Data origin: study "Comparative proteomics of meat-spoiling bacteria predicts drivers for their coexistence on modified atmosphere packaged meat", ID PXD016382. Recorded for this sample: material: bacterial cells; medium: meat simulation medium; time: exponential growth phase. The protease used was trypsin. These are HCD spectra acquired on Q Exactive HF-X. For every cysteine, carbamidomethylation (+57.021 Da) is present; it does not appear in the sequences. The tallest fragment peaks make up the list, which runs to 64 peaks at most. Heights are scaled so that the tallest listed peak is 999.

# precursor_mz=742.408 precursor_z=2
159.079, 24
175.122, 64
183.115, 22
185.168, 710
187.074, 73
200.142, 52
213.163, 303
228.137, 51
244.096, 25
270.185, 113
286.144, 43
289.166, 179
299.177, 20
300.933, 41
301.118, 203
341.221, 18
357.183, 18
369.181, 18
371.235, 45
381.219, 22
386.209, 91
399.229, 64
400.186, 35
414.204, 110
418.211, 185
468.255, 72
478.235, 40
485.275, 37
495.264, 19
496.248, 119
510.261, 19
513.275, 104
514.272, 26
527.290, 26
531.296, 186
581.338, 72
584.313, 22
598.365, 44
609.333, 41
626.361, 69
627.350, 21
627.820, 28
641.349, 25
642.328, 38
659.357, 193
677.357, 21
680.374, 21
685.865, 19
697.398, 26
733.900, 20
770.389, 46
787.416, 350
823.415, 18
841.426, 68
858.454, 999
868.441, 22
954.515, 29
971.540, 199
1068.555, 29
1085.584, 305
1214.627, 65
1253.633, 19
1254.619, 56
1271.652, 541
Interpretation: LVGENIAQQLENR - secure, 99%
PTMs: none
Monoisotopic mass: 1482.7791 Da
Matched intensity: 92%
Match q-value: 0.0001
Protein's organism: Brochothrix thermosphacta
Order not fixed by the main ion series: none
Peaks accounted for: 858.454 y7, 185.168 a2, 1271.652 y11, 787.416 y6, 1085.584 y9, 213.163 b2, 301.118 int GEN, 971.540 y8, 659.357 y5, 531.296 y4, 418.211 y3, 289.166 y2, 496.248 b5-17, 270.185 b3, 414.204 int GENI, 513.275 b5, 187.074 int GE, 626.361 b6, 841.426 y7-17, 1214.627 y10, 175.122 y1, 399.229 b4, 1254.619 y11-17, 200.142 int NI-28, 228.137 int NI, 770.389 y6-17, 371.235 a4, 598.365 a6, 286.144 int VGE, 609.333 b6-17, 642.328 y5-17, 485.275 a5, 400.186 int VGEN, 954.515 y8-17, 1068.555 y9-17, 627.820 y11-17(2+), 514.272 y4-17, 697.398 b7, 244.096 int EN, 641.349 y5-18, 159.079 int GE-28, 381.219 b4-18, 680.374 b7-17, 677.357 y12-17(2+), 733.900 precursor-17(2+), 299.177 int NIA, 495.264 b5-18, 1253.633 y11-18, 685.865 y12(2+), 357.183 int ENI